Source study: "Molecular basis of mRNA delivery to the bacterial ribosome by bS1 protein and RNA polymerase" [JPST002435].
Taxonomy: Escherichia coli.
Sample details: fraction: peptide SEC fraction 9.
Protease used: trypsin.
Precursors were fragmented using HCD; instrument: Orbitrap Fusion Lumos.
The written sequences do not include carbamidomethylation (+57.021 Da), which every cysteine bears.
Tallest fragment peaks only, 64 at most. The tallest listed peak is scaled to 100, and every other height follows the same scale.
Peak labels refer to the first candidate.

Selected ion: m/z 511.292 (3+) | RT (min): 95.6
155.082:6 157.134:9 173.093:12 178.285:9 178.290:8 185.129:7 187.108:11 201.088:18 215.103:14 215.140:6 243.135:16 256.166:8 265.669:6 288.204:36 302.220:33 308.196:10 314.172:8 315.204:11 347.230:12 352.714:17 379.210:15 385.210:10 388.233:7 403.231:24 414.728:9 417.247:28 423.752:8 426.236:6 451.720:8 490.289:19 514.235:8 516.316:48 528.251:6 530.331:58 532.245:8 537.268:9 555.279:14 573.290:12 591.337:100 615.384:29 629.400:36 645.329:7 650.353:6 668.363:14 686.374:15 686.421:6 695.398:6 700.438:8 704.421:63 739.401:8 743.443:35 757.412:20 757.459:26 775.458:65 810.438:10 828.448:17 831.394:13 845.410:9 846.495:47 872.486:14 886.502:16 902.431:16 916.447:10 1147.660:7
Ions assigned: 347.230 y3 +SLK | 490.289 y4 +E(+14.02) | 591.337 y5 +T | 704.421 y6 +I | 352.714 y6(2+) | 775.458 y7 +A | 388.233 y7(2+) | 846.495 y8 +A | 423.752 y8(2+) | 1147.660 y11 +STL | 426.236 y12(3+) +E | 695.398 y13(2+) +L | 256.166 b3 +AAL | 385.210 b4 +E | 573.290 b6 +ST | 686.374 b7 +L | 757.412 b8 +A | 828.448 b9 +A | 555.279 b6-H2O | 668.363 b7-H2O | 739.401 b8-H2O | 810.438 b9-H2O | 157.134 int(AL-CO) | 185.129 int(AL) | 215.140 int(TL) | 243.135 int(LE) | 314.172 int(ALE)
Proposed sequence: AALESTLAAITE(+14.02)SLK
Estimated probability: 0.90
Not ruled out: n/a
Modifications: methylation on E12 | Elemental formula: C67H118N16O24 | Explained intensity: 46% | Protein match: DNA-binding protein HU-alpha (hupA, P0ACF2) | Location: 23-37 | Protein's organism: Escherichia coli | Neutral mass: 1530.854 Da